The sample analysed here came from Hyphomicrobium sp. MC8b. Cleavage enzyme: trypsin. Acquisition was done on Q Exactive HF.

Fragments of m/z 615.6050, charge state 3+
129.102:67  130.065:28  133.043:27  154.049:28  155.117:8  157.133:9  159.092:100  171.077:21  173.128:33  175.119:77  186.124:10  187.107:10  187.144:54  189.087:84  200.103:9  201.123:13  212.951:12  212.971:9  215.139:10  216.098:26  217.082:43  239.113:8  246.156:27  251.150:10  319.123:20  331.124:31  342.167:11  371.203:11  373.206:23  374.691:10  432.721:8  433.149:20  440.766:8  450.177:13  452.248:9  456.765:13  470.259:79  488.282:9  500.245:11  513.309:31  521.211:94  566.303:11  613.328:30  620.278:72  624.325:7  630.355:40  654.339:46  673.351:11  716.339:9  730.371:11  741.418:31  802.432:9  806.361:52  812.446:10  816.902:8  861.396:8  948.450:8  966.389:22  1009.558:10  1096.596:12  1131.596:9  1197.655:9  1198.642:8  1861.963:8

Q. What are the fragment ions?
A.
159.092  W immonium
521.211  y4
175.119  y1
620.278  y5
806.361  y6
217.082  y3-NH3++
133.043  C(cam) immonium
966.389  y7
433.149  y3-NH3
450.177  y3
730.371  b7-H2O
251.150  b2
374.691  b7++
861.396  b8-H2O

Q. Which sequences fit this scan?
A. IHTHSATMC[Carbamidomethyl]WVAC[Carbamidomethyl]DR
Assignment confidence: 99%

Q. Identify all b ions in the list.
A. b2 and b7.

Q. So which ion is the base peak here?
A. Peak m/z 159.092 -> W immonium: the immonium ion of tryptophan.

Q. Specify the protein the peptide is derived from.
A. Glycoside hydrolase 15-like protein (HYPDE_29678, N0BBV8, Hyphomicrobium denitrificans), residues 405 to 419.

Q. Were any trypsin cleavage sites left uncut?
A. Count: 0.